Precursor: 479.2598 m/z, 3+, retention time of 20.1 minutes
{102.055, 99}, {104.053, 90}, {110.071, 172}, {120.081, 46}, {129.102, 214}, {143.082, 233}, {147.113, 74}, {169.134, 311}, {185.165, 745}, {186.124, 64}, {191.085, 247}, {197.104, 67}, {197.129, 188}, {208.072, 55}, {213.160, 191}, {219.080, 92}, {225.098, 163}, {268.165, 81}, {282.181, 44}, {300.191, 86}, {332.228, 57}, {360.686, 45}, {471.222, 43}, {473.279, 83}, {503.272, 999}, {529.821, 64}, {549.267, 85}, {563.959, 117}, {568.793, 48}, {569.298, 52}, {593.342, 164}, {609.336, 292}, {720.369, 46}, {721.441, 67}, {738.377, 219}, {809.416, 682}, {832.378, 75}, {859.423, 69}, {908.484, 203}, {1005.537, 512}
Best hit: LVSMPVAEGGYGKK
Confidence: 99%
Could also be: none
Modified residues: none
Monoisotopic mass: 1434.7541 Da
Error: +2.4 ppm
Bond coverage: 9 of 13
Source protein: Aconitate hydratase (Amuc_0904, B2UQK1)
Protein's organism: Akkermansia muciniphila
Observed mass: 1434.758 Da
Fragment ions:
{102.055, 99} (Imm-E), {104.053, 90} (Imm-M), {110.071, 172} (?), {120.081, 46} (?), {129.102, 214} (y1-H2O), {143.082, 233} (?), {147.113, 74} (y1), {169.134, 311} (internal PV-CO), {185.165, 745} (a2), {186.124, 64} (internal GK), {191.085, 247} (internal SM-CO), {197.104, 67} (?), {197.129, 188} (internal PV), {208.072, 55} (?), {213.160, 191} (b2), {219.080, 92} (internal SM), {225.098, 163} (?), {268.165, 81} (internal PVA), {282.181, 44} (b3-H2O), {300.191, 86} (b3), {332.228, 57} (y3), {360.686, 45} (y7-H2O++), {471.222, 43} (?), {473.279, 83} (?), {503.272, 999} (y10++), {529.821, 64} (?), {549.267, 85} (?), {563.959, 117} (?), {568.793, 48} (y11++), {569.298, 52} (y11++ isotope), {593.342, 164} (?), {609.336, 292} (y6), {720.369, 46} (y7-H2O), {721.441, 67} (?), {738.377, 219} (y7), {809.416, 682} (y8), {832.378, 75} (?), {859.423, 69} (?), {908.484, 203} (y9), {1005.537, 512} (y10)

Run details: Derived from Akkermansia muciniphila ATCC BAA-835. Recorded for this sample: strain: MucT (ATCC BAA-835); material: cells; medium: basal medium; treatment: vehicle control; time: 12 h. Protein cleavage by trypsin. Mass spectrometer: Orbitrap Exploris 480. Fragmentation method: HCD.